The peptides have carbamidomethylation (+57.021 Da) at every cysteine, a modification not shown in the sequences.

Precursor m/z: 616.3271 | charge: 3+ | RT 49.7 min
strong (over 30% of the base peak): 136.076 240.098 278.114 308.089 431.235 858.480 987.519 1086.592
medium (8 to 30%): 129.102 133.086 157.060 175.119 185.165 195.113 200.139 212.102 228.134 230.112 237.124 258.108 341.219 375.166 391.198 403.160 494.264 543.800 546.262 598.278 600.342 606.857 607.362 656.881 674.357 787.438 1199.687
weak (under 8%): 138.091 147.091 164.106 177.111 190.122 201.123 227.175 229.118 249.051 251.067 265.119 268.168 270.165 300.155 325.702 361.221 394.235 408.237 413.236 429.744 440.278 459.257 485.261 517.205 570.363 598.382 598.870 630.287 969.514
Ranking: {"[Acetyl]-GATYNVIVEALKDQQR": 0.99}
Modifications: acetylation on the N-terminus
Formula: C80H131N23O27
Theoretical neutral mass: 1845.9585 Da
Matched intensity: 41%
Bonds covered: 9 of 15
From protein: Fibronectin (FN1, P02751)
Location: 2256-2271
Observed mass: 1845.959 Da
Order not fixed by the main ion series: G1-V6
Ions assigned:
immonium Y	136.076
y1	175.119
y4-NH3 2+	265.119
int(VEA)	300.155
int(IVEA)	413.236
y7 2+	429.744
y3	431.235
y8-H2O 2+	485.261
y8 2+	494.264
y9 2+	543.800
y4	546.262
y10 2+	600.342
b6-H2O	630.287
y5	674.357
y6	787.438
y7	858.480
y8-H2O	969.514
y8	987.519
y9	1086.592
y10	1199.687

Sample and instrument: Species sampled: Homo sapiens. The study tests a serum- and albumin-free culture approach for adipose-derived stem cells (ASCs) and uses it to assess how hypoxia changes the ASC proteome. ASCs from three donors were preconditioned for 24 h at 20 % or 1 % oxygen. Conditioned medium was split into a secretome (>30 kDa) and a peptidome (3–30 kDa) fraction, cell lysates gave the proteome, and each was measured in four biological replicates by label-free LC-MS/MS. The sample: strain: primary adipose-derived stem cells; medium: StemPro E8 serum- and albumin-free medium; time: 24 h preconditioning; method: nanoUPLC C18 reversed phase, Q Exactive Plus, positive mode, label-free. The protease here was trypsin. Acquired with HCD fragmentation.